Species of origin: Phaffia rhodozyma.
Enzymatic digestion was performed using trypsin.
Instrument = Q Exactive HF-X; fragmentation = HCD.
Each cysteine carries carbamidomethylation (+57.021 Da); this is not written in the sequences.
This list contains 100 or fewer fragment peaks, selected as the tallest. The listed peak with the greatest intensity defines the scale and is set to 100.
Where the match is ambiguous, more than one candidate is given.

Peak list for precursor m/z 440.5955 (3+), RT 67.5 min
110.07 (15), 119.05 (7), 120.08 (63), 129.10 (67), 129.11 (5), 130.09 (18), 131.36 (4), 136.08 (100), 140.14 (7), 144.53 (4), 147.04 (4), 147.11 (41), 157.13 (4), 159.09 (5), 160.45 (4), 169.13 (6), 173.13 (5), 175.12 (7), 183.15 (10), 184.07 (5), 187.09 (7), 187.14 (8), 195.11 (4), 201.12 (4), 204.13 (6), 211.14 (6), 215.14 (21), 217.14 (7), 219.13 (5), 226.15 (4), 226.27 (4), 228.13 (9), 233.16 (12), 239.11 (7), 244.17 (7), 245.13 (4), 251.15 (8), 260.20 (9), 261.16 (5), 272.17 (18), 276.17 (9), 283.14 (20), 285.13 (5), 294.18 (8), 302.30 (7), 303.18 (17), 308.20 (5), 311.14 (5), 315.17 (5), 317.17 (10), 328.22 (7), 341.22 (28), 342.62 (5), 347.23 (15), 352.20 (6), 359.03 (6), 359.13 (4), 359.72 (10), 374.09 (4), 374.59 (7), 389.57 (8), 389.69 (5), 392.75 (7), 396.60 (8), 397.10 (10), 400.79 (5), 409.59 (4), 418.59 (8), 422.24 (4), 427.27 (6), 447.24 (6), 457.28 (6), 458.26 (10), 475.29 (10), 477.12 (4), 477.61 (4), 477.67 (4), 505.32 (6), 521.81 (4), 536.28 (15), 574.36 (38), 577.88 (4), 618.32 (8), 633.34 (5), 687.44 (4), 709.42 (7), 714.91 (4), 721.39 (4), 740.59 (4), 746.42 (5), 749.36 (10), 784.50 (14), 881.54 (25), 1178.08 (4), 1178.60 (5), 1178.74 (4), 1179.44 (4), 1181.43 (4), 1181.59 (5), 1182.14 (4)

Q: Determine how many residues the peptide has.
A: It contains 11 residues.

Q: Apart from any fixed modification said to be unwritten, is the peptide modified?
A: No, none.

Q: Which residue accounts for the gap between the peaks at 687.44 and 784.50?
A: The interval measures 97.06 and matches proline (P), residue mass 97.05.

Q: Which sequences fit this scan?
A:
  YFKPPIVQSLK (99%)

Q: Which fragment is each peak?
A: 147.11 y1 +K, 260.20 y2 +L, 347.23 y3 +S, 475.29 y4 +Q, 574.36 y5 +V, 687.44 y6 +I, 784.50 y7 +P, 392.75 y7^2, 881.54 y8 +P, 505.32 y9^2 +K, 311.14 b2 +YF, 536.28 b4 +KP, 633.34 b5 +P, 317.17 b5^2, 746.42 b6 +I, 129.10 y1-H2O, 130.09 y1-NH3, 457.28 y4-H2O, 458.26 y4-NH3, 283.14 a2, 173.13 internal SL-CO, 183.15 internal PI-CO, 195.11 internal PP, 201.12 internal SL, 211.14 internal PI, 226.15 internal KP, 228.13 internal VQ, 276.17 internal FK, 308.20 internal PPI, 315.17 internal VQS, 341.22 internal IVQ, 120.08 immonium F, 136.08 immonium Y

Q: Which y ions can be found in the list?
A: y1, y2, y3, y4, y5, y6, y7, y8 and y9.